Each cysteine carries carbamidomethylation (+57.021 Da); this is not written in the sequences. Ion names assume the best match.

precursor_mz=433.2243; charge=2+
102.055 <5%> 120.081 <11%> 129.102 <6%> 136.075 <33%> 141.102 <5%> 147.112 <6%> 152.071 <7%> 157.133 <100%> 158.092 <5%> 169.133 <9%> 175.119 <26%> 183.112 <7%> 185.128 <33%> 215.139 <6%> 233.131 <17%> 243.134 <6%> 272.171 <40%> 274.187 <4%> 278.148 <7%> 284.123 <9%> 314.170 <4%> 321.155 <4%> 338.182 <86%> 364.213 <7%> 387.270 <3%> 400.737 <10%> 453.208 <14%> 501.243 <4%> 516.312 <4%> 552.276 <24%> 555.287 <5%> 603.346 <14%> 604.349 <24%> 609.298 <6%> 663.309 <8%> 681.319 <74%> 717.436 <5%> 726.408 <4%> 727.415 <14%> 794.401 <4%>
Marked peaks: 175.119 (y1) | 338.182 (y2) | 453.208 (y3) | 552.276 (y4) | 681.319 (y5) | 794.401 (y6) | 185.128 (b2) | 314.170 (b3) | 158.092 (y1-NH3) | 321.155 (y2-NH3) | 663.309 (y5-H2O) | 157.133 (a2) | 215.139 (int(LE-CO)) | 243.134 (int(LE)) | 102.055 (imm. E) | 136.075 (imm. Y)
ID: ALEVDYR (almost certain)
PTMs: none; Monoisotopic mass: 864.4341 Da; Precursor mass error: -0.1 ppm; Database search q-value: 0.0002; From protein: Crooked neck protein (Mp_6g08750, A0AAF6BQ02); Protein's organism: Marchantia polymorpha

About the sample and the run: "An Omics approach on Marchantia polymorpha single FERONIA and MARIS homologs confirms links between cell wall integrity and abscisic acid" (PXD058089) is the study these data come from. This one is from Marchantia polymorpha. Recorded for this sample: run type: fraction series; material: thallus with rhizoids; pooled conditions: Tak-1, Tak-2, Mpfer-1, Mpmri-1; extract: strong cation exchange fractionation; fraction: SCX fraction 6. Enzyme used for proteolysis: trypsin. The fragmentation method was HCD, and the measurements were made on Q Exactive Plus.